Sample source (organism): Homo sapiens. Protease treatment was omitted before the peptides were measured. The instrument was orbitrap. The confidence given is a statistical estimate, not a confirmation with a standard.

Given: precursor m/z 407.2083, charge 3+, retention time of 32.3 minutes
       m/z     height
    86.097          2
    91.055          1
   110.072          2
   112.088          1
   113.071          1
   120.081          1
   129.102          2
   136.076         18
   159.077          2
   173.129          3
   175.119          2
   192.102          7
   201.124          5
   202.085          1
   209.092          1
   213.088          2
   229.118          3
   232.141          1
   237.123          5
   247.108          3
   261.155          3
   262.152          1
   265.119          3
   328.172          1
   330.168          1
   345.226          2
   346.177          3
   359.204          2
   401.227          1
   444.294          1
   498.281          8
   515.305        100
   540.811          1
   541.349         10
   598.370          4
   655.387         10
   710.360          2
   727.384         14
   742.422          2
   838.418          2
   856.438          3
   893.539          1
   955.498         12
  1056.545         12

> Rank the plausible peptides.
#1 YTVEPDPRSR (near certain, 99%)

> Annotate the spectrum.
{"y1+": 175.119, "y2+": 262.152, "y4+": 515.305, "y6+": 727.384, "y8+": 955.498, "y9+": 1056.545, "b2+": 265.119, "y3-NH3+": 401.227, "y4-NH3+": 498.281, "y6-NH3+": 710.360, "y7-H2O+": 838.418, "b2-H2O+": 247.108, "b3-H2O+": 346.177, "a2+": 237.123, "int. TV-CO": 173.129, "int. TV": 201.124, "int. PD": 213.088, "int. VE": 229.118, "int. TVE": 330.168, "Imm-R-NH3": 112.088, "Imm-Y": 136.076}
Another precursor seems to contribute: ASGGPVLGR (2+, m/z 407.23): b2+ 159.077, y2+ 232.141, y3+ 345.226, y4+ 444.294, y5+ 541.349, y6+ 598.370, y7+ 655.387, y8+ 742.422